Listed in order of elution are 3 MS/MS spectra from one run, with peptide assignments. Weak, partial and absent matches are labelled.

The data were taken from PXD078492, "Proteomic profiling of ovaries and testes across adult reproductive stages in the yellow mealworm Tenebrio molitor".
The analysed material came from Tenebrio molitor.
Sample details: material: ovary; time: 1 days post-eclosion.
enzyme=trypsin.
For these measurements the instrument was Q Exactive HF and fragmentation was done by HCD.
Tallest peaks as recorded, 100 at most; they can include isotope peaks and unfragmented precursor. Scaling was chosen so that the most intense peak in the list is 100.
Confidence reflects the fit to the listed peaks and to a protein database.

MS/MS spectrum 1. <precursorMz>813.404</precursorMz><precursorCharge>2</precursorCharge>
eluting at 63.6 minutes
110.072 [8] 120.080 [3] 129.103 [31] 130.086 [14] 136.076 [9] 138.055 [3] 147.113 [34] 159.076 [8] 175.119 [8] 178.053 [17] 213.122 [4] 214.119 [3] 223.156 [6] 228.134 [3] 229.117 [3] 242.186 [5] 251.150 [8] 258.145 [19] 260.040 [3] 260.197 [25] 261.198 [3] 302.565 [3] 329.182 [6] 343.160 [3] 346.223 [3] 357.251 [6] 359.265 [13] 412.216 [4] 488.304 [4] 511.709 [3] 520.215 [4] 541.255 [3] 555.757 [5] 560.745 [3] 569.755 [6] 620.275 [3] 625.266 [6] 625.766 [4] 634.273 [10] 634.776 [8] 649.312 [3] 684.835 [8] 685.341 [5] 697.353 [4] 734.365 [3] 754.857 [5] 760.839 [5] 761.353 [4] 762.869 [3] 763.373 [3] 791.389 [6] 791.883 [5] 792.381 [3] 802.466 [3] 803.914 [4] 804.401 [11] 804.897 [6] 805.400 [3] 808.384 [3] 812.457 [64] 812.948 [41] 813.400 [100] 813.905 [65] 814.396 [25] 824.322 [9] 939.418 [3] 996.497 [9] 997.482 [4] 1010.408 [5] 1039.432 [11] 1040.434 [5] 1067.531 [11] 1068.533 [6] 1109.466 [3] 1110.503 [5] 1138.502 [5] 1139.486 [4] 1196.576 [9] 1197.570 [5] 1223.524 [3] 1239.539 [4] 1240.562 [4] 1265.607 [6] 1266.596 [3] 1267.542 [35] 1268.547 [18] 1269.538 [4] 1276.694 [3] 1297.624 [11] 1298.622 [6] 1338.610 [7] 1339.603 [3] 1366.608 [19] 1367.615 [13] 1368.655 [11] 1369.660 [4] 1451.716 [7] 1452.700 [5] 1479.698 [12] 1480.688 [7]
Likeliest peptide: TGVATEAGDTNVEVLK with a sodium ion in place of a proton (+21.982 Da); the site is not settled
ID confidence: 90%
Precursor neutral mass: 1624.793 Da
Annotated peaks: [(129.10, "y1-H2O"), (130.09, "y1-NH3"), (147.11, "y1"), (159.08, "b2"), (214.12, "int. NV"), (228.13, "int. GVA"), (229.12, "int. VE"), (242.19, "y2-H2O"), (258.15, "b3"), (260.20, "y2"), (261.20, "y2 iso1"), (329.18, "b4"), (343.16, "int. NVE"), (359.27, "y3"), (412.22, "b5-H2O"), (488.30, "y4"), (541.26, "b6-H2O"), (649.31, "y12^2+"), (684.84, "y13^2+"), (685.34, "y13^2+ iso1"), (734.37, "y14^2+"), (802.47, "y7"), (804.40, "parent-H2O^2+"), (804.90, "parent-H2O^2+ iso1"), (805.40, "parent-H2O^2+ iso2"), (813.40, "parent^2+"), (813.91, "parent^2+ iso1"), (996.50, "y9"), (1039.43, "b11"), (1040.43, "b11 iso1"), (1067.53, "y10"), (1068.53, "y10 iso1"), (1110.50, "a12"), (1138.50, "b12"), (1196.58, "y11"), (1197.57, "y11 iso1"), (1239.54, "a13"), (1267.54, "b13"), (1268.55, "b13 iso1"), (1297.62, "y12"), (1298.62, "y12 iso1"), (1338.61, "a14"), (1339.60, "a14 iso1"), (1366.61, "b14"), (1367.62, "b14 iso1"), (1368.66, "y13"), (1369.66, "y13 iso1"), (1479.70, "b15")]

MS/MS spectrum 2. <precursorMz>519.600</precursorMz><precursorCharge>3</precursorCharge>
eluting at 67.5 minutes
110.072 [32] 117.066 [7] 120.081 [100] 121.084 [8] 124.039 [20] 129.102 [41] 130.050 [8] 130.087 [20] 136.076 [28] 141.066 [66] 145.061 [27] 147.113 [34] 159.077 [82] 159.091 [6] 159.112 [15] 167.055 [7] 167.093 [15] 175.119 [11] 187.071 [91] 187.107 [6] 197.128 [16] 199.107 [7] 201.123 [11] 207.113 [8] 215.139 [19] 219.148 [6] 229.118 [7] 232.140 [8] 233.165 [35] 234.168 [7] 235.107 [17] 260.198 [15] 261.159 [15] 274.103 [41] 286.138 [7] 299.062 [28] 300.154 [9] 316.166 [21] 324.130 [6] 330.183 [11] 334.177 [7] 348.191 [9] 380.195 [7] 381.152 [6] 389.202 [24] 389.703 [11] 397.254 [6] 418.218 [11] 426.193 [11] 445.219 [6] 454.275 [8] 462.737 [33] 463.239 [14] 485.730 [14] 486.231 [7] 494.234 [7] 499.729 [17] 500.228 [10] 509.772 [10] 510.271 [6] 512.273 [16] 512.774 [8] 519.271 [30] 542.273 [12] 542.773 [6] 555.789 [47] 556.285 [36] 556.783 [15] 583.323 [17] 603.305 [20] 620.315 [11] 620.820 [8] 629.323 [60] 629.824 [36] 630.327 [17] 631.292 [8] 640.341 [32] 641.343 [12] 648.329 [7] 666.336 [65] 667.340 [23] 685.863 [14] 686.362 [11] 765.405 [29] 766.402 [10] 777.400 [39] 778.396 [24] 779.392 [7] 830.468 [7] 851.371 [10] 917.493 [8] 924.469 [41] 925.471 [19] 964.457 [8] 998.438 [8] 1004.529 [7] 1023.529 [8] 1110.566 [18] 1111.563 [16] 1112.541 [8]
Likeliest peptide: GEIFSVFHGEH[+57.0215]LK
ID confidence: 50%
Could also be: GEIFSVFHGE[+57.0215]HLK - 20%; none of these - 30%
Same sequence; the site is what is uncertain.
Precursor neutral mass: 1555.778 Da
Annotated peaks for the first candidate: [(110.07, "imm(H)"), (120.08, "imm(F)"), (121.08, "imm(F) iso1"), (129.10, "y1-H2O"), (130.09, "y1-NH3"), (147.11, "y1"), (159.08, "a2"), (159.11, "int. SV-CO"), (187.07, "b2"), (187.11, "int. SV"), (207.11, "int. FS-CO"), (233.17, "int. IF-CO"), (234.17, "int. IF-CO iso1"), (235.11, "int. FS"), (260.20, "y2"), (261.16, "int. IF"), (300.15, "b3"), (316.17, "int. FSV-H2O"), (324.13, "int. EH[+57.0215]"), (330.18, "int. IFS-H2O"), (334.18, "int. FSV"), (348.19, "int. IFS"), (380.20, "y6-H2O^2+"), (381.15, "int. GEH[+57.0215]"), (389.20, "y6^2+"), (389.70, "y6^2+ iso1"), (454.28, "y3"), (462.74, "y7^2+"), (463.24, "y7^2+ iso1"), (494.23, "int. GEH[+57.0215]L"), (512.27, "y8^2+"), (512.77, "y8^2+ iso1"), (555.79, "y9^2+"), (583.32, "y4"), (620.32, "y10-H2O^2+"), (620.82, "y10-H2O^2+ iso1"), (629.32, "y10^2+"), (629.82, "y10^2+ iso1"), (630.33, "y10^2+ iso2"), (640.34, "y5"), (641.34, "y5 iso1"), (685.86, "y11^2+"), (686.36, "y11^2+ iso1"), (777.40, "y6"), (924.47, "y7"), (925.47, "y7 iso1"), (1023.53, "y8"), (1110.57, "y9"), (1111.56, "y9 iso1")]

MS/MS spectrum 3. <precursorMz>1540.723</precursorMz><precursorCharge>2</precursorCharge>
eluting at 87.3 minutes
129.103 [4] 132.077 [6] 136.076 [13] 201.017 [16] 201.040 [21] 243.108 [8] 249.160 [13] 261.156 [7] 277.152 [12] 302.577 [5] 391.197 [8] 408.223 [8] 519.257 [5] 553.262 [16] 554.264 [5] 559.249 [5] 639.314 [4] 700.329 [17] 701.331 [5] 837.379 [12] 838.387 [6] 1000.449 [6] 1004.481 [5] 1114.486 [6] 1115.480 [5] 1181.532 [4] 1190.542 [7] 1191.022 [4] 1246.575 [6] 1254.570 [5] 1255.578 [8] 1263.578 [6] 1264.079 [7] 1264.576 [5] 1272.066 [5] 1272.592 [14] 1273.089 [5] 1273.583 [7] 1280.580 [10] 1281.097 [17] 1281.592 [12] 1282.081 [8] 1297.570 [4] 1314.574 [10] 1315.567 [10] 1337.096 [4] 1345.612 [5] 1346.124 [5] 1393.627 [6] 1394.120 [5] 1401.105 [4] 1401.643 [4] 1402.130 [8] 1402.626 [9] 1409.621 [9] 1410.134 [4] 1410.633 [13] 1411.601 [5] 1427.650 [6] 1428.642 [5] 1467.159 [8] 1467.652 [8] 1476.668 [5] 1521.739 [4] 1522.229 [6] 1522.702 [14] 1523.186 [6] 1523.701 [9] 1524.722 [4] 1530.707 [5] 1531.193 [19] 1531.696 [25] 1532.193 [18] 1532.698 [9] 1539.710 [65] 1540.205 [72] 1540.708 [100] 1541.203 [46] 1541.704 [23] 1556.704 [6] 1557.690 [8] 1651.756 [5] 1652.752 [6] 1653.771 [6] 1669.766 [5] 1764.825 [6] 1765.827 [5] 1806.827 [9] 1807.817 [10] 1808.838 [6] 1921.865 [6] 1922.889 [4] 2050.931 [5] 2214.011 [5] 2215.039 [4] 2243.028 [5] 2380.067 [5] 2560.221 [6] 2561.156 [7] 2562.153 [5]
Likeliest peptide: YINQPSYYKDHIEIAENYHFYENK with an M+2 precursor
ID confidence: 99%
Chemical formula: C143H196N34O43 | Bonds covered: 15 of 23 | Precursor neutral mass: 3079.431 Da (M+2 peak)
Annotated peaks: [(129.10, "y1-H2O"), (136.08, "imm(Y)"), (243.11, "int. NQ"), (249.16, "a2"), (261.16, "y2"), (277.15, "b2"), (391.20, "b3"), (519.26, "b4"), (553.26, "y4"), (554.26, "y4 iso1"), (639.31, "int. PSYYK"), (700.33, "y5"), (701.33, "y5 iso1"), (837.38, "y6"), (838.39, "y6 iso1"), (1000.45, "y7"), (1114.49, "y8"), (1115.48, "y8 iso1"), (1181.53, "b19-NH3^2+"), (1254.57, "b10-H2O"), (1255.58, "b10-NH3"), (1263.58, "b20^2+"), (1264.08, "b20^2+ iso1"), (1264.58, "b20^2+ iso2"), (1272.07, "y20-NH3^2+"), (1272.59, "b10"), (1280.58, "y20^2+"), (1297.57, "y10-NH3"), (1314.57, "y10"), (1315.57, "y10 iso1"), (1401.11, "b22-NH3^2+"), (1401.64, "y22^2+"), (1409.62, "b11"), (1410.63, "y11-NH3"), (1427.65, "y11"), (1428.64, "y11 iso1"), (1522.70, "b12"), (1523.70, "b12 iso1"), (1530.71, "parent-H2O^2+"), (1531.19, "parent-NH3^2+"), (1531.70, "parent-NH3^2+ iso1"), (1532.19, "parent-NH3^2+ iso2"), (1532.70, "parent-NH3^2+ iso3"), (1539.71, "parent^2+"), (1540.21, "parent^2+ iso1"), (1540.71, "parent^2+ iso2"), (1541.20, "parent^2+ iso3"), (1556.70, "y12"), (1651.76, "b13"), (1652.75, "b13 iso1"), (1669.77, "y13"), (1764.83, "b14"), (1765.83, "b14 iso1"), (1806.83, "y14"), (1807.82, "y14 iso1"), (1921.87, "y15"), (2560.22, "y20")]